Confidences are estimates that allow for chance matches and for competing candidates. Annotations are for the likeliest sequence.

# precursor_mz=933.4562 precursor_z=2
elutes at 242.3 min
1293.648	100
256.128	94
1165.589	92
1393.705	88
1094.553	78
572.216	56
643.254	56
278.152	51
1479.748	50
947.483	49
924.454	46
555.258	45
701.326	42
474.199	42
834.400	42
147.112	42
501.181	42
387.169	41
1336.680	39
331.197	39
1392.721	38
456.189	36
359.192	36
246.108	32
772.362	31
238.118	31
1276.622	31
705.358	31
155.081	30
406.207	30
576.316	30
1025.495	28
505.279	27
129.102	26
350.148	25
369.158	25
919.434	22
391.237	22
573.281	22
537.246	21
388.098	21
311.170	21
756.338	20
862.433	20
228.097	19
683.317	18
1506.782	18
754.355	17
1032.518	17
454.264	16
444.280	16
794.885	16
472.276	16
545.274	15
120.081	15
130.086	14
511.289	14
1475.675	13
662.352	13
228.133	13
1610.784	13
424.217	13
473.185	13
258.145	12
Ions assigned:
147.112	y1
278.152	y2
391.237	y3
505.279	y4
576.316	y5
705.358	y6
834.400	y7
947.483	y8
1094.553	y9
1165.589	y10
1293.648	y11
1392.721	y12
1479.748	y13
1610.784	y14
155.081	b2
256.128	b3
387.169	b4
474.199	b5
701.326	b7
772.362	b8
919.434	b9
1032.518	b10
1475.675	b14
129.102	y1-H2O
130.086	y1-NH3
1276.622	y11-NH3
238.118	b3-H2O
369.158	b4-H2O
456.189	b5-H2O
555.258	b6-H2O
683.317	b7-H2O
754.355	b8-H2O
228.133	a3
924.454	prec-H2O^2+
120.081	imm F
Assignment: PGTMSVQAFLEEANLMK
Estimated confidence: very strong
Mods: none
Molecular formula: C81H132N20O26S2
Calculated monoisotopic mass: 1864.9063 Da
Precursor mass error: -4.5 ppm
Matched intensity: 63%
Protein's organism: Homo sapiens
Neutral mass: 1864.898 Da
Residues the ladder does not order: P1-G2

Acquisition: Sample from Homo sapiens. Sample conditions: material: cell line; strain: 59M. Proteins were digested with trypsin. The data were collected using HCD fragmentation.